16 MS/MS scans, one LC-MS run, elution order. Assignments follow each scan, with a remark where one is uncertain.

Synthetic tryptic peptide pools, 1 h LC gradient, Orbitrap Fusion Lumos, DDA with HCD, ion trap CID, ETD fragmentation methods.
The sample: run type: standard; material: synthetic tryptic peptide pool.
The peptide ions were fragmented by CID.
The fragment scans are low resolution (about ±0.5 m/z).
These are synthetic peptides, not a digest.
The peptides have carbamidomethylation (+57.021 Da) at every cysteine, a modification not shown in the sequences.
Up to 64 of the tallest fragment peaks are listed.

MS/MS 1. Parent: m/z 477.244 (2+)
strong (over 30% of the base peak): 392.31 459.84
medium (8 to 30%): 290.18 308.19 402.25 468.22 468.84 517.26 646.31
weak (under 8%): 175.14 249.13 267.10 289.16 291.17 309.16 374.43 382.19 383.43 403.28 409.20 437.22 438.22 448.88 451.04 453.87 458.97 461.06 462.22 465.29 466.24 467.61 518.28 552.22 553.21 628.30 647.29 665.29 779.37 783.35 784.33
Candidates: {"GLHEDLNR": 0.99}
Modified residues: none
Formula: C39H64N14O14
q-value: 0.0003
What each peak is: 290.18 b3-H2O; 308.19 b3; 392.31 y6++; 402.25 y3; 403.28 y3 isotope; 437.22 b4; 438.22 b4 isotope; 448.88 y7++; 468.22 prec-H2O++; 517.26 y4; 518.28 y4 isotope; 552.22 b5; 553.21 b5 isotope; 646.31 y5; 783.35 y6; 784.33 y6 isotope

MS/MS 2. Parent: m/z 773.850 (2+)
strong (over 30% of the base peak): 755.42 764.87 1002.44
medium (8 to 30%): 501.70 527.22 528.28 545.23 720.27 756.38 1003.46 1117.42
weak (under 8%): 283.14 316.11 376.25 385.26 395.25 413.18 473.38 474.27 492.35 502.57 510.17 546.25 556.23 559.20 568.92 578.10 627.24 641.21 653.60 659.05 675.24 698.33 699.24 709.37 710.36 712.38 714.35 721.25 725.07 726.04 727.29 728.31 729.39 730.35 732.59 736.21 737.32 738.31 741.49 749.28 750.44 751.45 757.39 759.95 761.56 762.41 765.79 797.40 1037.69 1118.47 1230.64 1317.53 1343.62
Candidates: {"QTSLDPGQSQEGDGK": 0.99}
Modified residues: none
Formula: C61H99N19O28
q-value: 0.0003
What each peak is: 376.25 y4; 413.18 b4-NH3; 501.70 y10++; 527.22 b5-H2O; 545.23 b5; 546.25 b5 isotope; 559.20 y11++; 699.24 b7; 720.27 y7; 721.25 y7 isotope; 764.87 prec-H2O++; 1002.44 y10; 1003.46 y10 isotope; 1117.42 y11; 1118.47 y11 isotope; 1230.64 y12; 1317.53 y13; 1343.62 b13

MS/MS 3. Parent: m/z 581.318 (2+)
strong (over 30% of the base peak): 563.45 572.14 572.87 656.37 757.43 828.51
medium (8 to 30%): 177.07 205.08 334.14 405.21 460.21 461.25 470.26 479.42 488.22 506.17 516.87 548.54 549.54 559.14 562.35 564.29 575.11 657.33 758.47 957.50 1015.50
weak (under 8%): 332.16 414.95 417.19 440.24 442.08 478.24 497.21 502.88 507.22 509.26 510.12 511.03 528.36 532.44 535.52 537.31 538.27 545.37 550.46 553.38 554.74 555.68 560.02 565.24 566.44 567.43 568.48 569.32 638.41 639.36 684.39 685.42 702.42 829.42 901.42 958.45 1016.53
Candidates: {"GFEATPVKANK": 0.99}
Modified residues: none
Formula: C52H84N14O16
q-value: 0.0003
What each peak is: 177.07 a2; 205.08 b2; 332.16 y3; 334.14 b3; 405.21 b4; 460.21 y4; 470.26 y9-H2O++; 478.24 a5; 479.42 y9++; 488.22 b5-H2O; 506.17 b5; 507.22 b5 isotope; 572.14 prec-H2O++; 638.41 y6-H2O; 639.36 y6-NH3; 656.37 y6; 657.33 y6 isotope; 684.39 b7-H2O; 702.42 b7; 757.43 y7; 758.47 y7 isotope; 828.51 y8; 829.42 y8 isotope; 901.42 b9; 957.50 y9; 958.45 y9 isotope; 1015.50 b10; 1016.53 b10 isotope

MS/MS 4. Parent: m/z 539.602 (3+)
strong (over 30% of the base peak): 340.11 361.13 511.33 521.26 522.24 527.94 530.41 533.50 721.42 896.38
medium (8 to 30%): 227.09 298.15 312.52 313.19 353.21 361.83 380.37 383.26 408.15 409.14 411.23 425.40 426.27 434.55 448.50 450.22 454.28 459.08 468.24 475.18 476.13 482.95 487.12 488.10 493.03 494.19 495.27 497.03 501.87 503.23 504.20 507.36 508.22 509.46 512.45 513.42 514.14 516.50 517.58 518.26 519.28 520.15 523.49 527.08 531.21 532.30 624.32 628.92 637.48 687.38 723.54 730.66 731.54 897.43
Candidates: {"GVSHLCLEPPNTHR": 0.99}
Modified residues: only the fixed ones
Formula: C68H109N23O21S
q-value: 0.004
What each peak is: 361.13 y6++; 494.19 b5; 527.08 y4; 533.50 prec-H2O+++; 624.32 y5; 687.38 y11++; 721.42 y6; 896.38 b8; 897.43 b8 isotope

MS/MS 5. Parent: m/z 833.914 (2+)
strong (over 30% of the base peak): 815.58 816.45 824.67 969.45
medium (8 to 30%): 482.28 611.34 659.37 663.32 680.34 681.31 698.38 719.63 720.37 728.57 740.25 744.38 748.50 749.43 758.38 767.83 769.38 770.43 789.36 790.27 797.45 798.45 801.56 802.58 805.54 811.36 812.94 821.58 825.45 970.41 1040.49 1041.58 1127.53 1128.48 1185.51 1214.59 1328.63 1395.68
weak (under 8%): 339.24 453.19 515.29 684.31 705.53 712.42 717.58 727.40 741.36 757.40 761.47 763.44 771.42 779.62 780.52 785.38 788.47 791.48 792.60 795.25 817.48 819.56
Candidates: {"PLQNSSAPCTEPLPR": 0.99}
Modified residues: only the fixed ones
Formula: C70H115N21O24S
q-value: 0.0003
What each peak is: 339.24 b3; 453.19 b4; 482.28 y4; 611.34 y5; 680.34 b7-H2O; 681.31 b7-NH3; 698.38 b7; 712.42 y6; 785.38 y14++; 795.25 b8; 824.67 prec-H2O++; 969.45 y8; 970.41 y8 isotope; 1040.49 y9; 1041.58 y9 isotope; 1127.53 y10; 1128.48 y10 isotope; 1185.51 b11; 1214.59 y11; 1328.63 y12; 1395.68 b13

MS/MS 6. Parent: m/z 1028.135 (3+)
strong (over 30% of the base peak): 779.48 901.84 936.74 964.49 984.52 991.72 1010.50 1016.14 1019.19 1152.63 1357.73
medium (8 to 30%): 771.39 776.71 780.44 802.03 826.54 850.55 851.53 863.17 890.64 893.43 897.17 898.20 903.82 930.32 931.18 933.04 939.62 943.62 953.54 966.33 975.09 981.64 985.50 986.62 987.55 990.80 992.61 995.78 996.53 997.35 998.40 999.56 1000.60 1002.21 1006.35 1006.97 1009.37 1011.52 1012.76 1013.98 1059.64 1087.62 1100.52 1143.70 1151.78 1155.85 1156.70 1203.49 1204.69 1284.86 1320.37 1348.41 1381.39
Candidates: no confident match

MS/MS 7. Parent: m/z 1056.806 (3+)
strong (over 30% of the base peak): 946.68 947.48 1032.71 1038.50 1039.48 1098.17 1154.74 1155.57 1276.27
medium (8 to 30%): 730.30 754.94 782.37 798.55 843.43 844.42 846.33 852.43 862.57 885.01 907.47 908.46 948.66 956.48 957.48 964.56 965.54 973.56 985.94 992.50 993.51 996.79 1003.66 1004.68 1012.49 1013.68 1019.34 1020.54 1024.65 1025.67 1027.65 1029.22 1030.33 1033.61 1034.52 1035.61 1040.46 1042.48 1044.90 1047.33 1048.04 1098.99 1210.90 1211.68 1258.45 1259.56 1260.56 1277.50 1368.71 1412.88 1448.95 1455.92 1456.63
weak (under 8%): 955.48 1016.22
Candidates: {"QESSGEEIIMGDPAQSPESKDSTEMSLER picked at isotope +1": 0.40}
What each peak is: 730.30 b7-NH3; 798.55 y14++; 862.57 y15++; 946.68 y17++; 955.48 b9-H2O; 973.56 b9; 1032.71 y19++; 1098.17 y20++; 1154.74 y21++; 1368.71 y25++; 1455.92 y27++

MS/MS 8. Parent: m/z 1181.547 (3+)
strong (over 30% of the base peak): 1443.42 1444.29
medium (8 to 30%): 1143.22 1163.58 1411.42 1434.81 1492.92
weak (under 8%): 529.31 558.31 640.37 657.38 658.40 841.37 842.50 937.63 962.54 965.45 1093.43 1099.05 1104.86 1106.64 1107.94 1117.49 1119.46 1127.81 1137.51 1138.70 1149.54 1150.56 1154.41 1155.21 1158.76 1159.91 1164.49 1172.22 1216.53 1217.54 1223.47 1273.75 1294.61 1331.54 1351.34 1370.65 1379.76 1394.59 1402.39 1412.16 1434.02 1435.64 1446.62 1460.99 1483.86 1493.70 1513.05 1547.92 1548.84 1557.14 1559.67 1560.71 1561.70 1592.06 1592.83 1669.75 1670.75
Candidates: {"MVQAQVPNQTCPNTVWKIDDLM[+15.9949]DWHQENK picked at isotope +1": 0.45, "MVQAQVPNQTCPN[+0.9840]TVWKIDDLM[+15.9949]DWHQENK": 0.20, "MVQAQVPN[+0.9840]QTCPNTVWKIDDLM[+15.9949]DWHQENK": 0.20, "MVQAQVPNQ[+0.9840]TCPNTVWKIDDLM[+15.9949]DWHQENK": 0.05}
The 1 Da shift has two readings: isotope or deamidation.
What each peak is, assuming the first: 558.31 b5; 640.37 b6-NH3; 657.38 b6; 658.40 b6 isotope; 841.37 y6; 842.50 y6 isotope; 937.63 y14++; 1143.22 y18++; 1163.58 b20++; 1216.53 y9; 1217.54 y9 isotope; 1273.75 y20++; 1331.54 y10; 1351.34 b23++; 1394.59 y22++; 1443.42 y23++; 1446.62 y11; 1492.92 y24++; 1559.67 y12; 1669.75 y13-H2O; 1670.75 y13-H2O isotope

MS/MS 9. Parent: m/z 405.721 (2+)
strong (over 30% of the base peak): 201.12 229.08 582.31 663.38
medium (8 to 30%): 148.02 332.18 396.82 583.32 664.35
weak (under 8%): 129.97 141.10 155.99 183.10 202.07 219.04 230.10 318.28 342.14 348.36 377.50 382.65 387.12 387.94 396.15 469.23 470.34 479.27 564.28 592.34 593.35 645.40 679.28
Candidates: {"DILHLAE": 0.99}
Modified residues: none
Formula: C36H59N9O12
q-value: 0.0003
What each peak is: 129.97 y1-H2O; 148.02 y1; 201.12 a2; 219.04 y2; 229.08 b2; 332.18 y3; 342.14 b3; 396.82 prec-H2O++; 469.23 y4; 470.34 y4 isotope; 479.27 b4; 564.28 y5-H2O; 582.31 y5; 583.32 y5 isotope; 592.34 b5; 593.35 b5 isotope; 645.40 b6-H2O; 663.38 b6; 664.35 b6 isotope

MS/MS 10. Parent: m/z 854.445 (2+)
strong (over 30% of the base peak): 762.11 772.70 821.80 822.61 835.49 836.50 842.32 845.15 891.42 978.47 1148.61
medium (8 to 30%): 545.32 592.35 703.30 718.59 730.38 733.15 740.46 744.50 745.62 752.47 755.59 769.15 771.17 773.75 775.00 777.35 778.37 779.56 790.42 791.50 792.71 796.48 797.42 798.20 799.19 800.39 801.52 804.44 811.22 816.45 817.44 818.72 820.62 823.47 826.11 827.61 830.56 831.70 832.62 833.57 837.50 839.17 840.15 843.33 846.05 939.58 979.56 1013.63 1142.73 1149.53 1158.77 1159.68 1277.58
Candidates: {"GLFIEGLSSTDAEQLK": 0.99}
Modified residues: none
Formula: C75H122N18O27
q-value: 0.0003
What each peak is: 703.30 y6; 730.38 b7; 804.44 y7; 826.11 y15++; 845.15 prec-H2O++; 891.42 y8; 978.47 y9; 979.56 y9 isotope; 1148.61 y11; 1149.53 y11 isotope; 1277.58 y12

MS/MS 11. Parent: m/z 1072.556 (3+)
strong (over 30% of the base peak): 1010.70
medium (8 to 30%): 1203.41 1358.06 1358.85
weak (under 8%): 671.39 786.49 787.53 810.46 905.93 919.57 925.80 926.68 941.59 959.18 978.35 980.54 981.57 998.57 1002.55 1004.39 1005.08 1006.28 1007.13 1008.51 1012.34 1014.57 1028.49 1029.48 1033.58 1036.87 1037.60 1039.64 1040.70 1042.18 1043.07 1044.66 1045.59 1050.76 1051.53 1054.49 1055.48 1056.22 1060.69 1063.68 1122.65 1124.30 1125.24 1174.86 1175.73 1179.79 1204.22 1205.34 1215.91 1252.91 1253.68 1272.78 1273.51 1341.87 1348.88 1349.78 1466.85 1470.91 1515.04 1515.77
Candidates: {"VSPGCPIVGTHVCPVRVQQEIDDVIGQVR picked at isotope +1": 0.95}
Modified residues: only the fixed ones
Formula: C137H228N42O43S2
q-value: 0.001
What each peak is: 671.39 y6; 786.49 y7; 787.53 y7 isotope; 1006.28 y17++; 1124.30 y19++; 1203.41 y21++; 1252.91 y22++; 1272.78 b23++; 1358.06 y24++; 1515.04 y27++

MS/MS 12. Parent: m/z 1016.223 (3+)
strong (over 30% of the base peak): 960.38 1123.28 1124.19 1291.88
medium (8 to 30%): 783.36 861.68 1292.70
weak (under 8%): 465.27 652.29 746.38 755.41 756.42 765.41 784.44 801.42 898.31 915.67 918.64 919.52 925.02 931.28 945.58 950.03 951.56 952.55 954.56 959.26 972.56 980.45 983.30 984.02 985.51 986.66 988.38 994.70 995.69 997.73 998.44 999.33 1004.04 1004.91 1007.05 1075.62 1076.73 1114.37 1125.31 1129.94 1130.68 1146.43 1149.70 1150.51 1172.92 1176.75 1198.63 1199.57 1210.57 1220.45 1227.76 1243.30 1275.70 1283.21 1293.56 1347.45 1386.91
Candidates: {"PAPAQPPEPEALPTIYVVTPTYARLVQK": 0.90}
Modified residues: none
Formula: C142H224N34O40
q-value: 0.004
What each peak is: 465.27 b5; 861.68 y23+++; 925.02 y16++; 960.38 y26+++; 1075.62 y9; 1076.73 y9 isotope; 1176.75 y10; 1198.63 b12; 1199.57 b12 isotope; 1243.30 y22++; 1275.70 y11; 1291.88 y23++; 1386.91 b26++

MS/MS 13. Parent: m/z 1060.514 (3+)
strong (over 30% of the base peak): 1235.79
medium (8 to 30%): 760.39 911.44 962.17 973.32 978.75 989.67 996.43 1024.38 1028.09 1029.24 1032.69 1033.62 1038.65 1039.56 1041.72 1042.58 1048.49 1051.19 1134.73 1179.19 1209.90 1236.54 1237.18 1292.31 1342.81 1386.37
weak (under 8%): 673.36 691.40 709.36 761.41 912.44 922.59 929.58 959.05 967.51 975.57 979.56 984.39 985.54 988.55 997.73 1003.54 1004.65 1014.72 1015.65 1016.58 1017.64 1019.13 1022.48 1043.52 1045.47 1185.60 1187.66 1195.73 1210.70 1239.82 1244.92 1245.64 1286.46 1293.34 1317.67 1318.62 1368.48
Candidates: {"FFLSTLPASGECQWHYANPLVPSSSSPAK picked at isotope +1": 0.55}
What each peak is: 691.40 b6-H2O; 760.39 y8; 761.41 y8 isotope; 989.67 b17-H2O++; 1003.54 b10-H2O; 1209.90 b21++; 1235.79 y23++; 1292.31 y24++; 1342.81 y25++; 1386.37 y26++

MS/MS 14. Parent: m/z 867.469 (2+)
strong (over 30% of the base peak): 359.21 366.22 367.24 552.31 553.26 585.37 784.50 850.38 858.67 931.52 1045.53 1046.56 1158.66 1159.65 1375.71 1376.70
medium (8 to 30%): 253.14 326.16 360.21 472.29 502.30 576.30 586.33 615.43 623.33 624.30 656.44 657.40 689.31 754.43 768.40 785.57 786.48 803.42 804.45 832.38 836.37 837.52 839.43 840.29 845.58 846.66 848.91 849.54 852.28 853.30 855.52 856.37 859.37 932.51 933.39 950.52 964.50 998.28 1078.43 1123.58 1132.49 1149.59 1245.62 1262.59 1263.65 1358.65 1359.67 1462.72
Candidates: {"PLDSYLNFQALISPR": 0.99}
Modified residues: none
Formula: C80H124N20O23
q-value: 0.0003
What each peak is: 326.16 b3; 359.21 y3; 360.21 y3 isotope; 472.29 y4; 576.30 b5; 585.37 y5; 586.33 y5 isotope; 656.44 y6; 657.40 y6 isotope; 689.31 b6; 784.50 y7; 785.57 y7 isotope; 803.42 b7; 804.45 b7 isotope; 858.67 prec-H2O++; 931.52 y8; 932.51 y8 isotope; 950.52 b8; 1045.53 y9; 1046.56 y9 isotope; 1078.43 b9; 1132.49 b10-NH3; 1149.59 b10; 1158.66 y10; 1159.65 y10 isotope; 1245.62 b11-NH3; 1262.59 b11; 1263.65 b11 isotope; 1358.65 b12-NH3; 1359.67 b12-NH3 isotope; 1375.71 b12; 1376.70 b12 isotope; 1462.72 b13

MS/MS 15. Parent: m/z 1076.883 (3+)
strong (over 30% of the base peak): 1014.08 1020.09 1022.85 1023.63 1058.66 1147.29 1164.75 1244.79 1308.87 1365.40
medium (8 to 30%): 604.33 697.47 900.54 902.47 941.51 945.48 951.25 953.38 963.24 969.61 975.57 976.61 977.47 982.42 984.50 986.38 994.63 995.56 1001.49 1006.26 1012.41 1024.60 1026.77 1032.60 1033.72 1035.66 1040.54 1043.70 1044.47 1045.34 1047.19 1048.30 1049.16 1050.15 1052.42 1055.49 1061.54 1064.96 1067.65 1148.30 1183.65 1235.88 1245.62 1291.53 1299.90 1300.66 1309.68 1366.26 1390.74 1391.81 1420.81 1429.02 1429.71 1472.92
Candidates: {"VALSQLQCGLLGSAEQSFLQLEQENHSLK picked at isotope +1": 0.85}
Modified residues: only the fixed ones
Formula: C139H227N39O47S
What each peak is: 900.54 b8; 945.48 b18++; 951.25 y16++; 953.38 y25+++; 982.42 y26+++; 984.50 y8; 994.63 y17++; 1014.08 y18-H2O++ or y27-H2O+++; 1020.09 y27+++; 1022.85 y18++; 1164.75 y21++; 1183.65 b11; 1244.79 y22++; 1308.87 y23++; 1365.40 y24++; 1472.92 y26++

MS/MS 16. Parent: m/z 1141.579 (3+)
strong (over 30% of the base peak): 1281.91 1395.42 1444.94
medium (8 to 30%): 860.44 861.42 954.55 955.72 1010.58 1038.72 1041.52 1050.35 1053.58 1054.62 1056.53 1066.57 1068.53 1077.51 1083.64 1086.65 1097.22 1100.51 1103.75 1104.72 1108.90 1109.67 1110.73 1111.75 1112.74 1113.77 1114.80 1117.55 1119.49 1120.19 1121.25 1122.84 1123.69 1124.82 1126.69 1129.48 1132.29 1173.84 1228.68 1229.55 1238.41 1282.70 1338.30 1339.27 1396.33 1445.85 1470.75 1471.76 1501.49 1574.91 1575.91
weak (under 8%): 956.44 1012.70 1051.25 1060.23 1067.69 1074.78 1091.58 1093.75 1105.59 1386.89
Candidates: {"ICM[+15.9949]IVNISQCYLAYDETLNVLKFSAIAQK picked at isotope +1": 0.90}
Modified residues: oxidation on M3
Formula: C152H245N37O46S3
What each peak is: 860.44 b7; 861.42 b7 isotope; 956.44 y17++; 1012.70 y18++; 1086.65 y10-H2O; 1093.75 b18-H2O++; 1238.41 y21++; 1281.91 y22++; 1338.30 y23++; 1395.42 y24++; 1444.94 y25++; 1501.49 y26++